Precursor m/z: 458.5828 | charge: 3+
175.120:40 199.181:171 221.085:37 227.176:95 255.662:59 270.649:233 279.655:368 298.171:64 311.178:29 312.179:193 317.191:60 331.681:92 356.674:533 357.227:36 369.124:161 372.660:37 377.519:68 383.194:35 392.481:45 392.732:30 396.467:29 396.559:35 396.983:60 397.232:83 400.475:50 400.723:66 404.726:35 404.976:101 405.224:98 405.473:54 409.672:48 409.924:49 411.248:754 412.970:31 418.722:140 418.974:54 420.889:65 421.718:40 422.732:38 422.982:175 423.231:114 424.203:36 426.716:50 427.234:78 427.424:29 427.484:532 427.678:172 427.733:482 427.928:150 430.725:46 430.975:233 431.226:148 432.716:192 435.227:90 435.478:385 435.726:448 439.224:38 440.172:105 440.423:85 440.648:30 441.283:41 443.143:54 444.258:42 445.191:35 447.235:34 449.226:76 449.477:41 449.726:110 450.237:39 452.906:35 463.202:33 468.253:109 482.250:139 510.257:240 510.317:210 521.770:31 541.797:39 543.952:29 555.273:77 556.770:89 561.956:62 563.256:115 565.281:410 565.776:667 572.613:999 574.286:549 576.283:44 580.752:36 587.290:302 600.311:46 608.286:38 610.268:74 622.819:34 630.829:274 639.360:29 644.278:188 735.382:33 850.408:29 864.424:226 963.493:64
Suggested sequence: LLQHENEVVHR (99%)
Mods: none
Theoretical neutral mass: 1372.7211 Da
Precursor error: +3.9 ppm
Cleavages seen: 8 of 10
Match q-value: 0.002
Species: Mus musculus
Cleavage: one end was not made by the enzyme
Interpreted peaks:
ion	m/z
y1	175.120
y2	312.179
y3	411.248
y4	510.317
y4^2	255.662
y5	639.360
y8^2	510.257
y9^2	574.286
y9^3	383.194
y10^2	630.829
y10^3	420.889
b2	227.176
b6	735.382
b7	864.424
b7^2	432.716
b8	963.493
b8^2	482.250
b10^2	600.311
y5-18^2	311.178
y9-18^2	565.281
y9-17^2	565.776
b7-17^2	424.203
a2	199.181
p-17^3	452.906

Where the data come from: Species sampled: Mus musculus. The protease here was trypsin. Note that the data were acquired on Orbitrap Fusion Lumos with CID fragmentation.